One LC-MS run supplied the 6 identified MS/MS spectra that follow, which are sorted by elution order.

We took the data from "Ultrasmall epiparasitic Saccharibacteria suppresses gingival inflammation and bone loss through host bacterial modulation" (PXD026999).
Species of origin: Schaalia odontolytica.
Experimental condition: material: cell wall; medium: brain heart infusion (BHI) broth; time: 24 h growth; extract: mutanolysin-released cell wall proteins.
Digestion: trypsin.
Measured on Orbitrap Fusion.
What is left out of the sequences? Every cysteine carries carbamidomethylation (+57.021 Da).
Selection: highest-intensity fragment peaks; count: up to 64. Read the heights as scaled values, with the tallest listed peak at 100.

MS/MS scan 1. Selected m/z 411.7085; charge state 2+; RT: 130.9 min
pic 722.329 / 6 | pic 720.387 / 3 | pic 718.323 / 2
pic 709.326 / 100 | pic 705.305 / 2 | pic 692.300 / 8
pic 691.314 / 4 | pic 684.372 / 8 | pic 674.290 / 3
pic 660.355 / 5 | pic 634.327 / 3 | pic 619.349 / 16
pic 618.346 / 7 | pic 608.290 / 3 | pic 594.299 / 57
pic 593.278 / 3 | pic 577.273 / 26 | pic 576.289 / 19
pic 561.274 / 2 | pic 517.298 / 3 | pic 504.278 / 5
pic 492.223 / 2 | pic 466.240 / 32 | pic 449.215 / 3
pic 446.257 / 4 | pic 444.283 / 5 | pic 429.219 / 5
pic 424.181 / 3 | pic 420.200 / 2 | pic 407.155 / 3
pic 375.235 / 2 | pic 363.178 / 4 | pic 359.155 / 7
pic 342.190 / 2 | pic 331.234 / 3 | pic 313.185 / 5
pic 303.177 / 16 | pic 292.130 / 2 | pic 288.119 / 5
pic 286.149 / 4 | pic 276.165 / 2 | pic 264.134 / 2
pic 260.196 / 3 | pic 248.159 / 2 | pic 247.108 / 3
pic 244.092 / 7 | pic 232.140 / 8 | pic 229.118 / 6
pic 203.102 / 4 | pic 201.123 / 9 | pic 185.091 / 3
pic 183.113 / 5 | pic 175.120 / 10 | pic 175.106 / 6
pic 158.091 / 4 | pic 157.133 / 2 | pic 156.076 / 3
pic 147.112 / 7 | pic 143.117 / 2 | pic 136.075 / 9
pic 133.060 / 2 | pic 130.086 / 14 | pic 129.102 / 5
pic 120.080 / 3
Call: IDQYAGR - high
Bonds covered: 6 of 6
Interpreted peaks:
- 175.120: y1
- 232.140: y2
- 303.177: y3
- 466.240: y4
- 594.299: y5
- 709.326: y6
- 229.118: b2
- 158.091: y1-NH3
- 286.149: y3-NH3
- 449.215: y4-NH3
- 577.273: y5-NH3
- 691.314: y6-H2O
- 692.300: y6-NH3
- 201.123: a2
- 244.092: DQ internal
- 264.134: QY-CO internal
- 292.130: QY internal
- 407.155: DQY internal
- 136.075: immonium Y

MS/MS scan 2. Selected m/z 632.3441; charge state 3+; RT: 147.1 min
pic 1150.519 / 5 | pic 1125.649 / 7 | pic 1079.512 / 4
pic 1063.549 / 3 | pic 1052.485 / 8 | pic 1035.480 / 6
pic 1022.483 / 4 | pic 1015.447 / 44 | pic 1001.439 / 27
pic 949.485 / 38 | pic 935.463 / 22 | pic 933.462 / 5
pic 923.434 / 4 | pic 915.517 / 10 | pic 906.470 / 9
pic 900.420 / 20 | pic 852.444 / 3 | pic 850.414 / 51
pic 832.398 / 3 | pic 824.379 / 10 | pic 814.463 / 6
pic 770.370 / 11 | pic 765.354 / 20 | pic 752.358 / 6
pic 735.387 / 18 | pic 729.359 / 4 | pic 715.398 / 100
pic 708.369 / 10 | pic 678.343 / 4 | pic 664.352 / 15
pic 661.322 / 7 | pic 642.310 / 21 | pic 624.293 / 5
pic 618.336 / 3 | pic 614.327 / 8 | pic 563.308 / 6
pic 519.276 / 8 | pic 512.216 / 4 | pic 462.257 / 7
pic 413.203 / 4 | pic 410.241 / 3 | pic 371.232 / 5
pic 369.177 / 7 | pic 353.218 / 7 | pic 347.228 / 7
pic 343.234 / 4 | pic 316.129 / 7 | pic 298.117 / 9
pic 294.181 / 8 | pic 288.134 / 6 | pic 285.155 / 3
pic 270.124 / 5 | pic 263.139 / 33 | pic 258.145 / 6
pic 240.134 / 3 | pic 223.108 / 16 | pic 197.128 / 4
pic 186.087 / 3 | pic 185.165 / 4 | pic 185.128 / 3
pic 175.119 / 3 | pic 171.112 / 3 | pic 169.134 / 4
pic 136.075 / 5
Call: GAPVTDTGAPITVPVGDVTK - high
Bonds covered: 10 of 19
Interpreted peaks:
- 347.228: y3
- 462.257: y4
- 519.276: y5
- 618.336: y6
- 715.398: y7
- 814.463: y8
- 915.517: y9
- 1125.649: y11
- 735.387: y15^2+
- 642.310: b7
- 770.370: b9
- 624.293: b7-H2O
- 752.358: b9-H2O
- 1063.549: b12-H2O
- 353.218: VPVG internal
- 369.177: PVGD internal
- 413.203: PVTD internal

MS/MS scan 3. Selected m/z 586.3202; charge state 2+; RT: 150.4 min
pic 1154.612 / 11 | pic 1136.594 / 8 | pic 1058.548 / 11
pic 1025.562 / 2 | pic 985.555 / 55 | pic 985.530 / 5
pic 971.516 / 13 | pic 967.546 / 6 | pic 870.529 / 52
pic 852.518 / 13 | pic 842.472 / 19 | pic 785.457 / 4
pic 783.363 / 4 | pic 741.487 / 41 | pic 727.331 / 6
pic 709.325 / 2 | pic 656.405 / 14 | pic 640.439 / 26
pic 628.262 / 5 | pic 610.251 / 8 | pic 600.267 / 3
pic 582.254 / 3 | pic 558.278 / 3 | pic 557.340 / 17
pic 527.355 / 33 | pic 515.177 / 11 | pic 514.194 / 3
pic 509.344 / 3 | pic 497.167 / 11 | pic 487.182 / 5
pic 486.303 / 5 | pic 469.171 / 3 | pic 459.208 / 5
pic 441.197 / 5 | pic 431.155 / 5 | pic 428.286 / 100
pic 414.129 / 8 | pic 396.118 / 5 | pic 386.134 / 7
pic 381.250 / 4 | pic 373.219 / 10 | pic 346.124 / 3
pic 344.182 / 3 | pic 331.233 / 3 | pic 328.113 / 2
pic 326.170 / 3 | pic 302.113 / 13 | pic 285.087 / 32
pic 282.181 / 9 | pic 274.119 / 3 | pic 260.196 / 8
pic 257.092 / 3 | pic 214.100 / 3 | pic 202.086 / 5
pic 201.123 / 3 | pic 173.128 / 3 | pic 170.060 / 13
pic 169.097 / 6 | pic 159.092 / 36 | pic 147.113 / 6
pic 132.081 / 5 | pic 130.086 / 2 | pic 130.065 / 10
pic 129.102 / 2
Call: LSEGEVAIPTR - fairly high
Bonds covered: 8 of 10
Interpreted peaks:
- 373.219: y3
- 486.303: y4
- 557.340: y5
- 656.405: y6
- 785.457: y7
- 842.472: y8
- 971.516: y9
- 1058.548: y10
- 201.123: b2
- 173.128: a2

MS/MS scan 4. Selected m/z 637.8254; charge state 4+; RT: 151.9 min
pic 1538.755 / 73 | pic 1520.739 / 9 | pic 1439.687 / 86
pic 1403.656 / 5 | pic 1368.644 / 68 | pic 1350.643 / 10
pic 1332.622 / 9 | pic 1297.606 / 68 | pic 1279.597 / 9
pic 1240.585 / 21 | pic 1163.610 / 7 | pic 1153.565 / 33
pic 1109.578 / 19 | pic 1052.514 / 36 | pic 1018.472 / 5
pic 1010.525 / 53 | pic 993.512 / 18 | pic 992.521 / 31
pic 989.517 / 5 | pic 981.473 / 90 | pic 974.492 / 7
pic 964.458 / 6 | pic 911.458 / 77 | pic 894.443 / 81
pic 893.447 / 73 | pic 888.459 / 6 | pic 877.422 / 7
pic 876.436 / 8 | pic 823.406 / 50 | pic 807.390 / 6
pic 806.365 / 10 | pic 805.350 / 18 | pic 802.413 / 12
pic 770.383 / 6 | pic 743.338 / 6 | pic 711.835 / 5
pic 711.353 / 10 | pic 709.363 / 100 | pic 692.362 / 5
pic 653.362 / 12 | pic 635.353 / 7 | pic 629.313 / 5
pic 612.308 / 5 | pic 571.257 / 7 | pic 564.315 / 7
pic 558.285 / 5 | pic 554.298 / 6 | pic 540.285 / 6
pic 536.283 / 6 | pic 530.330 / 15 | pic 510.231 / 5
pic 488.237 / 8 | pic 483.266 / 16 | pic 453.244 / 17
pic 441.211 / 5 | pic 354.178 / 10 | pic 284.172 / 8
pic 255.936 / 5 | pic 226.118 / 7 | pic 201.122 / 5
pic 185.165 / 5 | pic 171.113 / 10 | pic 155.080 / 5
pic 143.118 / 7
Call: GPAGAVTVGNSVVAAGSTASANPEAQHK - fairly high; PGAGAVTVGNSVVAAGSTASANPEAQHK - very low
Bonds covered: 21 of 27
Interpreted peaks for the leading candidate:
- 284.172: y2
- 483.266: y4
- 612.308: y5
- 709.363: y6
- 823.406: y7
- 894.443: y8
- 981.473: y9
- 1052.514: y10
- 1153.565: y11
- 1240.585: y12
- 1297.606: y13
- 1368.644: y14
- 1439.687: y15
- 1538.755: y16
- 155.080: b2
- 226.118: b3
- 354.178: b5
- 453.244: b6
- 554.298: b7
- 653.362: b8
- 911.458: b11
- 1010.525: b12
- 876.436: y8-H2O
- 877.422: y8-NH3
- 964.458: y9-NH3
- 1279.597: y13-H2O
- 1350.643: y14-H2O
- 711.835: y15-NH3^2+
- 1520.739: y16-H2O
- 536.283: b7-H2O
- 635.353: b8-H2O
- 807.390: b10-NH3
- 893.447: b11-H2O
- 992.521: b12-H2O
- 993.512: b12-NH3
- 1163.610: b14-NH3
- 143.118: AV-CO internal
- 171.113: AV internal
- 201.122: VT internal

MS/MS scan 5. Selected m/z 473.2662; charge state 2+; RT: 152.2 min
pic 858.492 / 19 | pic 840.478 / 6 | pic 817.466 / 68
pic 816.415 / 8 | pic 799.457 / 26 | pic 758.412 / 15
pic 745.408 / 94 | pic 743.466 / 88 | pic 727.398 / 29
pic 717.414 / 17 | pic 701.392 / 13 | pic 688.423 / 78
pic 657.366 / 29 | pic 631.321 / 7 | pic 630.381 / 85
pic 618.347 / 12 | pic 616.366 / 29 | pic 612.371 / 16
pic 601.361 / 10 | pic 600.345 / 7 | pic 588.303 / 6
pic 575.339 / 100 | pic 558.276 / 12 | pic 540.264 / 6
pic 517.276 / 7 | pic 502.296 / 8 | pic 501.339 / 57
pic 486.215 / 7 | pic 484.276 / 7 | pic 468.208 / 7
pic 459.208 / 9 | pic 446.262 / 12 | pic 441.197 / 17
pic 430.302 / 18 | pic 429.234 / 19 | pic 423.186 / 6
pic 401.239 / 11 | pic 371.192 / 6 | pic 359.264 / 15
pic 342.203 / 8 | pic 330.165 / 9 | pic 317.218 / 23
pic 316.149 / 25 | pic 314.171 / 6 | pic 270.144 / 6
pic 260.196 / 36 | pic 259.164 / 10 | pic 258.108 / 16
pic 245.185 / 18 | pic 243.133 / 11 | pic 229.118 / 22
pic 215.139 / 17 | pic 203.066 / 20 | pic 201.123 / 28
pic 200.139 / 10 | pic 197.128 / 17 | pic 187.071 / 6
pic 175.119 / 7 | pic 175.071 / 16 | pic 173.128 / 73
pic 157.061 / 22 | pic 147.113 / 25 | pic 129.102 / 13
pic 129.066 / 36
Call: SDLEALGLK - high
Bonds covered: 8 of 8
Interpreted peaks:
- 147.113: y1
- 260.196: y2
- 317.218: y3
- 430.302: y4
- 501.339: y5
- 630.381: y6
- 743.466: y7
- 858.492: y8
- 203.066: b2
- 316.149: b3
- 129.102: y1-H2O
- 612.371: y6-H2O
- 840.478: y8-H2O
- 175.071: a2
- 314.171: LEA internal
- 371.192: EALG internal

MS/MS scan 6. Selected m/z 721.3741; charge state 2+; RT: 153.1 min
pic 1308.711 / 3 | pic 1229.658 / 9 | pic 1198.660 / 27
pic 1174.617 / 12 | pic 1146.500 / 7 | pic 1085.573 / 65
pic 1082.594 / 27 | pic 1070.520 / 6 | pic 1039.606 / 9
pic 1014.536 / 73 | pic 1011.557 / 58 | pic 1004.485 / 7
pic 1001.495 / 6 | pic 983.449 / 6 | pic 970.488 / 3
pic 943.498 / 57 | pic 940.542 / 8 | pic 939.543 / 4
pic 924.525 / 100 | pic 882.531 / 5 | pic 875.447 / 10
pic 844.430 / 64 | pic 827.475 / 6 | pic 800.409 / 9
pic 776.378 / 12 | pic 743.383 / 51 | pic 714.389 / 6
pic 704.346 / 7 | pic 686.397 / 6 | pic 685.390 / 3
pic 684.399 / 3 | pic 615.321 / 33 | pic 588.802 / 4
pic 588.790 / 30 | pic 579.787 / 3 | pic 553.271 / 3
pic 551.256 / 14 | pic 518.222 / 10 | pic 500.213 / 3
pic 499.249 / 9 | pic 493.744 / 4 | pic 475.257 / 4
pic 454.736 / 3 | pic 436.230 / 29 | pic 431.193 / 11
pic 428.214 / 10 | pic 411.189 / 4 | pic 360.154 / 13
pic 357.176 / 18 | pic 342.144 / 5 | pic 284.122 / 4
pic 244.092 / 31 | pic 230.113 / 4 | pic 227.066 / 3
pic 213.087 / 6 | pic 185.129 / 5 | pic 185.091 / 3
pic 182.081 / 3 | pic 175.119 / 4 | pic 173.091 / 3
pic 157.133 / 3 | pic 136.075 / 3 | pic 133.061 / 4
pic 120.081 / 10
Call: DQLAAVTPGEWVR - high
Bonds covered: 7 of 12
Interpreted peaks:
- 175.119: y1
- 743.383: y6
- 844.430: y7
- 943.498: y8
- 1014.536: y9
- 1085.573: y10
- 1198.660: y11
- 244.092: b2
- 357.176: b3
- 428.214: b4
- 499.249: b5
- 1308.711: y12-H2O
- 227.066: b2-NH3
- 411.189: b4-NH3
- 157.133: LA-CO internal
- 185.129: LA internal
- 284.122: PGE internal